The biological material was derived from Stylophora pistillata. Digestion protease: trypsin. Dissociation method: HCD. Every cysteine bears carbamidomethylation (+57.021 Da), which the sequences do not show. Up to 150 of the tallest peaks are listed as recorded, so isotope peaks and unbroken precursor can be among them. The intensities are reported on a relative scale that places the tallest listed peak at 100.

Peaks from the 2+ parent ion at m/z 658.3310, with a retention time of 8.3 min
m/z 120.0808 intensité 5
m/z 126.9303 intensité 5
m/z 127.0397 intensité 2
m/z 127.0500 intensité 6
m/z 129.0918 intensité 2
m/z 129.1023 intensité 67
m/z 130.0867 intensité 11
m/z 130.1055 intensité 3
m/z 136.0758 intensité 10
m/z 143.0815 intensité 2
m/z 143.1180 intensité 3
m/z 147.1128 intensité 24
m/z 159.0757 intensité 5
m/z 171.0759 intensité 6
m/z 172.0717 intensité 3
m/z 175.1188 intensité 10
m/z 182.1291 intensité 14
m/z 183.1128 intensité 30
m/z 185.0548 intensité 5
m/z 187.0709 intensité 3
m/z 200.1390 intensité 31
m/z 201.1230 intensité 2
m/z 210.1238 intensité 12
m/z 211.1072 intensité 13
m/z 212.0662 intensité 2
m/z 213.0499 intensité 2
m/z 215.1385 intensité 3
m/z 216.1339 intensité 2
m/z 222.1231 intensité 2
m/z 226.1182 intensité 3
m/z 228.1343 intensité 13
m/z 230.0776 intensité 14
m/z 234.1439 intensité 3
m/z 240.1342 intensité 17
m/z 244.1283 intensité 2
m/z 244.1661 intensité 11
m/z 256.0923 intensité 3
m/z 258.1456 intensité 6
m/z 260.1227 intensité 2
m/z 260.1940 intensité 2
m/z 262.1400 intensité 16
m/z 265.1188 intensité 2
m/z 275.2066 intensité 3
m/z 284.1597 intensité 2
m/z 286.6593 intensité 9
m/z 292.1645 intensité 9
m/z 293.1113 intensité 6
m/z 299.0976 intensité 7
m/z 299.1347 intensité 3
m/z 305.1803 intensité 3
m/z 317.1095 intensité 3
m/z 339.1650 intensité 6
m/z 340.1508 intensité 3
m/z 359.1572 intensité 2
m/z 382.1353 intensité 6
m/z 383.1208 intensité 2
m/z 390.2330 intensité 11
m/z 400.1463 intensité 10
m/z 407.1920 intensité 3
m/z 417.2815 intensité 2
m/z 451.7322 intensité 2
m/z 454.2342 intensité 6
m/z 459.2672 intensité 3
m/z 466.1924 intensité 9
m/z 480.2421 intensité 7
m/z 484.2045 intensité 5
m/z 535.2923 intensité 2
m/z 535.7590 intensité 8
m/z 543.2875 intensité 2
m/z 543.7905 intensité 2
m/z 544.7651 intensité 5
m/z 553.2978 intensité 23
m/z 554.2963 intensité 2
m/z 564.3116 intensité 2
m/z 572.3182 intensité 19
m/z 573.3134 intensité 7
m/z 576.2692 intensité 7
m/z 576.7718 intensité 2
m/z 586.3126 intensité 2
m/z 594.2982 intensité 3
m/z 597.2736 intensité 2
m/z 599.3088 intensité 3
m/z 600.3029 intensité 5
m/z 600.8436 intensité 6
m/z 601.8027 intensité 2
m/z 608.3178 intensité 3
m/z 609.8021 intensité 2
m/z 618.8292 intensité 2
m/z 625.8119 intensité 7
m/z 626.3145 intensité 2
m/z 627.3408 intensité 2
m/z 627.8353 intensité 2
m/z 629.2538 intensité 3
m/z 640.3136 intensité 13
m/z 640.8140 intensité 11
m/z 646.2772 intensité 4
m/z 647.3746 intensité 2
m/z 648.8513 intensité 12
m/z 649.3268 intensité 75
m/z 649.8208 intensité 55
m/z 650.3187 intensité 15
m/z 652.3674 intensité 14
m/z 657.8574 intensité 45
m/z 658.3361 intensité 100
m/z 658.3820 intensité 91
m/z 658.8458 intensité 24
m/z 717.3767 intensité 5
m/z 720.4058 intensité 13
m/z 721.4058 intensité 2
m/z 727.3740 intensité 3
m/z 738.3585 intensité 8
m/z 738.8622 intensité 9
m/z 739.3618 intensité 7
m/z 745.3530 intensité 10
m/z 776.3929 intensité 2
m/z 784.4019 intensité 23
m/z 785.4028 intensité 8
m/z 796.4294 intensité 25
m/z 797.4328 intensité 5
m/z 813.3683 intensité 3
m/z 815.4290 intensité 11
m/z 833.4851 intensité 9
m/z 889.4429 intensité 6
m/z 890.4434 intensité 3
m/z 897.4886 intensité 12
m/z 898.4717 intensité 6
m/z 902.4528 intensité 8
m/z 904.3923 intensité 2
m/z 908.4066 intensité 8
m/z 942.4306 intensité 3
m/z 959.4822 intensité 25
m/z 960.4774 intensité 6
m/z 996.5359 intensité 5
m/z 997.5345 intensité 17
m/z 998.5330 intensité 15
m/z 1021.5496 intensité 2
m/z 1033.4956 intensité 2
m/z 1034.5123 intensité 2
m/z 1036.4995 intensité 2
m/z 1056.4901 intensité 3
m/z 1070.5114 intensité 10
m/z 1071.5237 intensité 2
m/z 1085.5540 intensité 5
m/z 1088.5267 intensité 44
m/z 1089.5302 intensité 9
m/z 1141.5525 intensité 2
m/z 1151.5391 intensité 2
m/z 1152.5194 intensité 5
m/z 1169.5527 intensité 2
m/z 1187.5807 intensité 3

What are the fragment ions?
mz,ion
147.1128,y1 +K
262.1400,y2 +D
390.2330,y3 +K
553.2978,y4 +Y
652.3674,y5 +V
815.4290,y6 +Y
902.4528,y7 +S
451.7322,y7^2
959.4822,y8 +G
480.2421,y8^2
1088.5267,y9 +E
544.7651,y9^2
1187.5807,y10 +V
594.2982,y10^2
228.1343,b2 +QV
1169.5527,b10
129.1023,y1-H2O
130.0867,y1-NH3
244.1283,y2-H2O
535.2923,y4-H2O
1070.5114,y9-H2O
535.7590,y9-H2O^2
210.1238,b2-H2O
211.1072,b2-NH3
339.1650,b3-H2O
340.1508,b3-NH3
484.2045,b5-NH3
646.2772,b6-H2O
745.3530,b7-H2O
908.4066,b8-H2O
1036.4995,b9-H2O
1151.5391,b10-H2O
1152.5194,b10-NH3
576.2692,b10-H2O^2
200.1390,a2
1141.5525,a10
649.3268,p-H2O^2
159.0757,internal EG-CO
187.0709,internal EG
292.1645,internal YK
407.1920,internal YKD
554.2963,internal YVYK
136.0758,immonium Y
130.1055,y1-H2O+i
576.7718,b10-H2O^2+i
960.4774,y8+i
1071.5237,y9-H2O+i
1089.5302,y9+i

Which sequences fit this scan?
  QVEGSYVYKDK, 99%